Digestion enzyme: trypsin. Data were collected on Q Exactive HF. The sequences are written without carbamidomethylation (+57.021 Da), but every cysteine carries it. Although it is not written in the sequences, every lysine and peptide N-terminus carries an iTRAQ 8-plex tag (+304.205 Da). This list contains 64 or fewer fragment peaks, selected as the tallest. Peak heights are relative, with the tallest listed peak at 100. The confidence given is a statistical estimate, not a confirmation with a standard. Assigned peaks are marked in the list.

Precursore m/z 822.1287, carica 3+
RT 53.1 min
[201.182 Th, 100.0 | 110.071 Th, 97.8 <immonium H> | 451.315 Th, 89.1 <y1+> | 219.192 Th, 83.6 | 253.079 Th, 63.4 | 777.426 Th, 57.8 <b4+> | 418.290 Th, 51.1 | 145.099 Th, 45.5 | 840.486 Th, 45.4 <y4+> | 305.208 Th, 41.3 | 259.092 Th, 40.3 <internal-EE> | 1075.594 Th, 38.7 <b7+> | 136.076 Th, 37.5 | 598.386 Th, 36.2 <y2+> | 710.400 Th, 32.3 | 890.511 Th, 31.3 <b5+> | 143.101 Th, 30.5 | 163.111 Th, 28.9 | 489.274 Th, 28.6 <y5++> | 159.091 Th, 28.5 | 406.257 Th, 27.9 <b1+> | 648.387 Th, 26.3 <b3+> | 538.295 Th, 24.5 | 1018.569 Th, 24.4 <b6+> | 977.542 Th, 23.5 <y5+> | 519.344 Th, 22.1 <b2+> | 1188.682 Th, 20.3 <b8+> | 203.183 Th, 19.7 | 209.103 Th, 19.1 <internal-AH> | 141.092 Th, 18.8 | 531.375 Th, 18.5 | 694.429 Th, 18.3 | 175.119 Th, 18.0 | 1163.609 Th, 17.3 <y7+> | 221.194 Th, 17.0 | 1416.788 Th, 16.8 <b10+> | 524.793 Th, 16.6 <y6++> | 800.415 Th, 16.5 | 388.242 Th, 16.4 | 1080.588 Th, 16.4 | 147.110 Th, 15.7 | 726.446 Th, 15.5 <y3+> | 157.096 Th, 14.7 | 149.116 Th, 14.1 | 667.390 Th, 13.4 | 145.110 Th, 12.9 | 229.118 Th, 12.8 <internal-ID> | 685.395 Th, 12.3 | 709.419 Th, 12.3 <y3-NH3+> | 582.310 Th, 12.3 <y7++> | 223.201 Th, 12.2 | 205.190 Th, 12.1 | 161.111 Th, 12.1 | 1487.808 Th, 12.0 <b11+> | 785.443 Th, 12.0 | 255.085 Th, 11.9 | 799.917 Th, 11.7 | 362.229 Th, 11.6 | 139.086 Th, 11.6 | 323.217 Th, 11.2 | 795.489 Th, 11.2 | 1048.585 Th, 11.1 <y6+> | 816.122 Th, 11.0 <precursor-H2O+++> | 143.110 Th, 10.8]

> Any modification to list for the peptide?
No modifications to list.

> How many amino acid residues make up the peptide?
Its length is 16 residues.

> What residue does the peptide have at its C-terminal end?
Lysine (K)

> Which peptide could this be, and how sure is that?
{"TIEEIQGLIDAHNQFK": "99%"}